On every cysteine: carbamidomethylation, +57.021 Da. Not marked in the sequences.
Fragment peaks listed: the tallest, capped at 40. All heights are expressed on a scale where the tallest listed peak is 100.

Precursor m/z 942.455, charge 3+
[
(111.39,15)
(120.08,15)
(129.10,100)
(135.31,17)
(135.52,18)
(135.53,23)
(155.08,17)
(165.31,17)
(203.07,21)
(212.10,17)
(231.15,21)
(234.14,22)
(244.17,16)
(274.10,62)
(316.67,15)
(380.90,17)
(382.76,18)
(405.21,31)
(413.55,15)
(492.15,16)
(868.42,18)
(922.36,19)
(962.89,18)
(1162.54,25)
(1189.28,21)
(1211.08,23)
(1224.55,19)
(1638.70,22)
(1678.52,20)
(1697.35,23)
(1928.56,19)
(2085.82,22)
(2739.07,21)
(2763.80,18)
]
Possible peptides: {"KEFPGLSDVTIAEVDCTAERNVCSK": 0.60, "other": 0.40}
Identified fragments:
m/z 120.08: immonium F
m/z 129.10: y1-H2O
m/z 234.14: y2
m/z 405.21: b3
m/z 1162.54: y21^2+
m/z 1211.08: y22^2+
m/z 1224.55: y10
m/z 1638.70: y14

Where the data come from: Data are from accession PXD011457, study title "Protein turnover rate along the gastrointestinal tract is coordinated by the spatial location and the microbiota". The origin of the sample is Mus musculus. Enzymatic digestion was performed using trypsin. The fragments were produced by HCD.